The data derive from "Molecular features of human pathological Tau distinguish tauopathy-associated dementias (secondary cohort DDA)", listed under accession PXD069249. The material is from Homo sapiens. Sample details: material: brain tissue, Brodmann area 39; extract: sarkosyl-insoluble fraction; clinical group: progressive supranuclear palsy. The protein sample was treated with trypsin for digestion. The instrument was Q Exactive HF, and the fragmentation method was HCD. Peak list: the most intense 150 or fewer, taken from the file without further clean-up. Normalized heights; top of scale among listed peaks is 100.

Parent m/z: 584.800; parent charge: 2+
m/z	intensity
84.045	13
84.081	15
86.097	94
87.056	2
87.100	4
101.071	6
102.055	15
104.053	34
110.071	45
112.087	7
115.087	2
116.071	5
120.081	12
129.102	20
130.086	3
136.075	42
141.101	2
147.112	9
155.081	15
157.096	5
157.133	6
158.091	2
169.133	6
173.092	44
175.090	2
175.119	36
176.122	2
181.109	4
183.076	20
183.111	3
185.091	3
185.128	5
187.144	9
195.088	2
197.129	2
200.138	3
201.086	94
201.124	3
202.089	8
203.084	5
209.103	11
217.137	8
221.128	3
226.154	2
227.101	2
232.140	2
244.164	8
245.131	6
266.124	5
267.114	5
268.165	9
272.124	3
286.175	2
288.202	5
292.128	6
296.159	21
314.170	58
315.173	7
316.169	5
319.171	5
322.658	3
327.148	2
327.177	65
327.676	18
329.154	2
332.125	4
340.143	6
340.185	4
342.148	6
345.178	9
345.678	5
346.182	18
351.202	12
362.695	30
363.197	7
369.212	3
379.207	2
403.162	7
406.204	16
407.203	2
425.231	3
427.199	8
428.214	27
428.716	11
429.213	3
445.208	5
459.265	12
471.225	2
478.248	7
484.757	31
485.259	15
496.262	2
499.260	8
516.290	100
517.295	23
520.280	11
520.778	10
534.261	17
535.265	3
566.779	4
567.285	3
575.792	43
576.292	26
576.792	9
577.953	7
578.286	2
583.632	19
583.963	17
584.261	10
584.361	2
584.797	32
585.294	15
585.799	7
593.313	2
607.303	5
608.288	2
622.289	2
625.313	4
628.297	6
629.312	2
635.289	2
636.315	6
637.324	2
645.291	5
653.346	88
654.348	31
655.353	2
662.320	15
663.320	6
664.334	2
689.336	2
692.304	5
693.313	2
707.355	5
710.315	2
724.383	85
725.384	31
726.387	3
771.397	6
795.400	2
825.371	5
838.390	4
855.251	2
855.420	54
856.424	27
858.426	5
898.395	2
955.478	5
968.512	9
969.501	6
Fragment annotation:
  175.119 y1 +R
  346.182 y3 +GN
  459.265 y4 +L
  516.290 y5 +G
  653.346 y6 +H
  327.177 y6^2
  724.383 y7 +A
  362.695 y7^2
  855.420 y8 +M
  428.214 y8^2
  968.512 y9 +L
  484.757 y9^2
  520.280 y10^2 +A
  201.086 b2 +EA
  314.170 b3 +L
  445.208 b4 +M
  158.091 y1-NH3
  329.154 y3-NH3
  499.260 y5-NH3
  636.315 y6-NH3
  707.355 y7-NH3
  838.390 y8-NH3
  183.076 b2-H2O
  296.159 b3-H2O
  427.199 b4-H2O
  635.289 b6-H2O
  102.055 a1
  173.092 a2
  286.175 a3
  575.792 prec-H2O^2
  584.797 prec^2
  157.133 AL-CO internal
  175.090 MA-CO internal
  181.109 AH-CO internal
  185.128 AL internal
  195.088 HG internal
  203.084 MA internal
  209.103 AH internal
  217.137 LM-CO internal
  245.131 LM internal
  266.124 AHG internal
  316.169 ALM internal
  340.143 MAH internal
  379.207 AHGL internal
  84.045 imm(E-H2O)
  86.097 imm(L/I)
  87.056 imm(N)
  104.053 imm(M)
  110.071 imm(H)
  112.087 imm(R-NH3)
  87.100 imm(L/I) iso1
  176.122 y1 iso1
  202.089 b2 iso1
  315.173 b3 iso1
  327.676 y6^2 iso1
  363.197 y7^2 iso1
  428.716 y8^2 iso1
  429.213 y8^2 iso2
  485.259 y9^2 iso1
  517.295 y5 iso1
  520.778 y10^2 iso1
  576.292 prec-H2O^2 iso1
  576.792 prec-H2O^2 iso2
  585.294 prec^2 iso1
  585.799 prec^2 iso2
  637.324 y6-NH3 iso1
  654.348 y6 iso1
  655.353 y6 iso2
  725.384 y7 iso1
  726.387 y7 iso2
  856.424 y8 iso1
First choice: EALMAHGLGNR (confident)
Molecular formula: C48H81N17O15S
Calculated monoisotopic mass: 1167.5819 Da
Bond coverage: 9 of 10
Taxon: Homo sapiens
Neutral mass: 1167.585 Da